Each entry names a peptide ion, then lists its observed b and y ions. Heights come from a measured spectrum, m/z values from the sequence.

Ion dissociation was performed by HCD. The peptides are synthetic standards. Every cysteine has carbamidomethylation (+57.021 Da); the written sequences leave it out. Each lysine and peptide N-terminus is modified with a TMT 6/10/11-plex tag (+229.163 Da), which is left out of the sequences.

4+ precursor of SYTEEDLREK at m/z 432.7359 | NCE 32
253.163 1 y2^2+
331.213 6 y3^2+
376.276 10 y1
387.755 100 y4^2+
445.269 24 y5^2+
480.266 84 b2
509.790 71 y6^2+
574.311 63 y7^2+
581.313 7 b3
624.835 57 y8^2+

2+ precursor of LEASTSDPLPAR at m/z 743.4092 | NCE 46
175.119 49 y1
246.156 3 y2
343.209 30 y3
343.254 24 b1
456.293 5 y4
472.297 35 b2
543.334 16 b3
553.346 100 y5
630.366 12 b4
731.414 4 b5
818.446 3 b6
933.473 17 b7

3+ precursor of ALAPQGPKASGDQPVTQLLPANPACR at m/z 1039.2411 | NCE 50
175.119 18 y1
301.207 100 b1
335.150 3 y2
414.291 66 b2
485.328 41 b3
503.239 16 y4
582.381 2 b4
611.390 2 b8^2+
617.282 4 y5
646.908 2 b9^2+
688.320 3 y6
710.440 6 b5
767.461 3 b6
776.448 7 b12^2+
785.372 19 y7
840.478 3 b13^2+
898.456 5 y8
1011.540 3 y9
1139.599 2 y10
1240.647 3 y11
1436.768 2 y13
1564.826 1 y14

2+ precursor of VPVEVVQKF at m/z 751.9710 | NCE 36
329.239 84 b1
426.291 2 b2
523.344 16 y2
525.360 4 b3
587.855 3 y8^2+
651.403 25 y3
654.402 13 b4
669.431 8 b8^2+
750.471 22 y4
753.471 9 b5
849.540 14 y5
852.539 7 b6
978.582 13 y6
980.598 4 b7
1077.651 5 y7
1174.703 100 y8

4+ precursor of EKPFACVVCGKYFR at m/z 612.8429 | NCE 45
175.119 100 y1
322.187 18 y2
358.739 67 b2^2+
359.213 72 b1
407.265 11 b3^2+
450.269 6 y5^2+
480.800 86 b4^2+
485.251 20 y3
516.318 86 b5^2+
579.818 11 y7^2+
596.333 98 b6^2+
629.352 8 y8^2+
645.868 23 b7^2+
655.374 3 b11^3+
695.402 11 b8^2+
709.368 11 y9^2+
716.471 16 b2
744.886 11 y10^2+
758.751 2 b13^3+
818.420 8 y11^2+
842.509 3 y4
866.947 23 y12^2+
899.530 17 y5
960.592 5 b4
1031.629 10 b5
1059.561 38 y6
1158.629 30 y7
1191.660 6 b6
1257.698 13 y8
1290.728 3 b7
1417.728 17 y9
1488.765 14 y10
1635.834 8 y11
1732.886 11 y12

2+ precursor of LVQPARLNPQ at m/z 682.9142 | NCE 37
147.076 13 y1
244.129 100 y2
343.254 83 b1
358.172 7 y3
442.323 58 b2
447.790 26 b6^2+
504.332 5 b7^2+
561.353 46 b8^2+
570.381 87 b3
609.880 15 b9^2+
627.357 2 y5
667.434 2 b4
698.394 4 y6
738.471 10 b5
795.447 62 y7
923.506 34 y8
1007.656 3 b7
1022.574 52 y9
1121.699 10 b8

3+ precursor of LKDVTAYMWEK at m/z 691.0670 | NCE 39
343.254 15 b1
346.202 1 y3^2+
350.760 3 b2^2+
376.276 41 y1
408.273 100 b3^2+
457.807 18 b4^2+
505.318 35 y2
508.331 38 b5^2+
543.850 57 b6^2+
625.381 39 b7^2+
691.398 95 y3
700.512 1 b2
783.941 2 b9^2+
815.539 7 b3
822.438 18 y4
848.463 2 b10^2+
864.973 2 y10^2+
914.608 2 b4
985.501 7 y5
1015.655 3 b5
1056.539 5 y6
1086.692 6 b6
1157.586 4 y7
1249.756 4 b7
1256.655 3 y8
1371.682 1 y9
1380.796 2 b8

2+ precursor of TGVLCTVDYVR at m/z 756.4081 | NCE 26
175.119 53 y1
274.187 5 y2
331.218 19 b1
388.239 14 b2
437.251 100 y3
487.308 33 b3
552.278 5 y4
600.392 26 b4
651.346 3 y5
752.394 6 y6
760.422 15 b5